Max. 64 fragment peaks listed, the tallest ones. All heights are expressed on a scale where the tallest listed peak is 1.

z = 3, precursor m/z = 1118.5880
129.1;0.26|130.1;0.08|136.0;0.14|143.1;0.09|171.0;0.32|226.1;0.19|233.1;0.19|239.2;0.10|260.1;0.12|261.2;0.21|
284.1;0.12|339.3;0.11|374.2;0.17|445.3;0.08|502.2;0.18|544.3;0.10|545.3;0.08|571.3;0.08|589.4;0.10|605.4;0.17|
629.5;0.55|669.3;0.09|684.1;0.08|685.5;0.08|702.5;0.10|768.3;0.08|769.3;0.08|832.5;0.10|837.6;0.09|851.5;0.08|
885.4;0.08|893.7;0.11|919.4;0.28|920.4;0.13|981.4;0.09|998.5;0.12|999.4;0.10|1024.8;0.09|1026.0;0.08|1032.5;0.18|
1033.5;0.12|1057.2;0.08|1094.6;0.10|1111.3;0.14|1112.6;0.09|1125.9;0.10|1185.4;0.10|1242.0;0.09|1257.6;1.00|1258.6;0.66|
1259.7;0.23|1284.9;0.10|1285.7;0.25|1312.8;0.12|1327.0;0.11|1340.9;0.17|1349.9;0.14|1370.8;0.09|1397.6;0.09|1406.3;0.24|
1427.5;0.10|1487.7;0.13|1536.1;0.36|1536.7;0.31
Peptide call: VALPYLQSIENTYKESFLPQISENSEILK (prob. 0.99)
Chemical formula: C153H241N35O49 | Calculated mass: 3352.7442 Da | Precursor error: -0.6 ppm | Share of listed intensity explained: 53% | Bond coverage: 14 of 28 | Protein: NADH dehydrogenase [ubiquinone] 1 alpha subcomplex subunit 10, mitochondrial (ndufa10.L, Q5XGR6) | Observed mass: 3352.742 Da
Ions assigned:
129.1;0.26 <y1-H2O>|130.1;0.08 <?>|136.0;0.14 <Y immonium>|143.1;0.09 <a2>|171.0;0.32 <b2>|226.1;0.19 <?>|233.1;0.19 <?>|239.2;0.10 <?>|260.1;0.12 <y2>|261.2;0.21 <?>|
284.1;0.12 <b3>|339.3;0.11 <?>|374.2;0.17 <?>|445.3;0.08 <?>|502.2;0.18 <y4>|544.3;0.10 <b5>|545.3;0.08 <?>|571.3;0.08 <y5-H2O>|589.4;0.10 <y5>|605.4;0.17 <?>|
629.5;0.55 <y11²⁺>|669.3;0.09 <?>|684.1;0.08 <?>|685.5;0.08 <?>|702.5;0.10 <?>|768.3;0.08 <b7-NH3>|769.3;0.08 <?>|832.5;0.10 <?>|837.6;0.09 <?>|851.5;0.08 <?>|
885.4;0.08 <?>|893.7;0.11 <?>|919.4;0.28 <y8>|920.4;0.13 <y8+i>|981.4;0.09 <?>|998.5;0.12 <?>|999.4;0.10 <?>|1024.8;0.09 <?>|1026.0;0.08 <?>|1032.5;0.18 <y9>|
1033.5;0.12 <y9+i>|1057.2;0.08 <?>|1094.6;0.10 <?>|1111.3;0.14 <?>|1112.6;0.09 <p-H2O³⁺>|1125.9;0.10 <?>|1185.4;0.10 <y20²⁺>|1242.0;0.09 <y21²⁺>|1257.6;1.00 <y11>|1258.6;0.66 <y11+i>|
1259.7;0.23 <?>|1284.9;0.10 <y22²⁺>|1285.7;0.25 <?>|1312.8;0.12 <?>|1327.0;0.11 <?>|1340.9;0.17 <?>|1349.9;0.14 <?>|1370.8;0.09 <y12>|1397.6;0.09 <?>|1406.3;0.24 <?>|
1427.5;0.10 <?>|1487.7;0.13 <y25²⁺>|1536.1;0.36 <y26²⁺>|1536.7;0.31 <?>

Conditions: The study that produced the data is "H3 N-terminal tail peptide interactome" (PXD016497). The sample was prepared from Xenopus laevis. Sample conditions: material: egg extract; extract: biotinylated H3.3 N-terminal tail peptide pull-down, streptavidin beads. Digest: trypsin. Note that the data were acquired on Orbitrap Fusion with HCD fragmentation. MS2 resolution: low (0.5 m/z tolerance).